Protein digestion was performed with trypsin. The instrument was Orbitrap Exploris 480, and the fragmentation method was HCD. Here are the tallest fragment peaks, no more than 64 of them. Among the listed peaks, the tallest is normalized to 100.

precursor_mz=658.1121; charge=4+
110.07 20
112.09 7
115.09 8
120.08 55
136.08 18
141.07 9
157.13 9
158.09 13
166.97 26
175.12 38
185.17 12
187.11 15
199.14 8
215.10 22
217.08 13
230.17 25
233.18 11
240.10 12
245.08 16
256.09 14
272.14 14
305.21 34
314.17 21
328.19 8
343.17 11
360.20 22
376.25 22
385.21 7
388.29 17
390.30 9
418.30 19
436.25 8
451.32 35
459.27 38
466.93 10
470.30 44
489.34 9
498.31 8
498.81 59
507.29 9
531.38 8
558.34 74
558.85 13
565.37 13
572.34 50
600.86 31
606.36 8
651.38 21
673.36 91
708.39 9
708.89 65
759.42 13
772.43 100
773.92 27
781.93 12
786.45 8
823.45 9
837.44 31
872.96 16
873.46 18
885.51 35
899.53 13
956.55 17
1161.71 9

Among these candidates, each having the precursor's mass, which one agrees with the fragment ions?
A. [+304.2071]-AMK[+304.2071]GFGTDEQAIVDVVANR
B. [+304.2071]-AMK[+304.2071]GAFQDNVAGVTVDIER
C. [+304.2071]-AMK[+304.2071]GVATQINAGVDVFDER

The answer is A.

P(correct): 99%
Peaks accounted for: y1 at 175.12, y3 at 360.20, y4 at 459.27, y5 at 558.34, y6 at 673.36, y7 at 772.43, y8 at 885.51, y9 at 956.55, b1 at 376.25, b2 at 507.29, b3 2+ at 470.30, b4 2+ at 498.81, b5 2+ at 572.34, b6 2+ at 600.86, b7 2+ at 651.38, b8 2+ at 708.89, b10 2+ at 837.44, b11 2+ at 872.96, y1-NH3 at 158.09, y2-NH3 at 272.14, y3-NH3 at 343.17, internal VD-CO at 187.11, internal VV at 199.14, internal VD at 215.10, internal TD at 217.08, internal DE at 245.08, internal VDV at 314.17, internal IVD at 328.19, internal DVVA at 385.21, immonium R-NH3 at 112.09, immonium F at 120.08, tag ion at 305.21, b11 2+ isotope at 873.46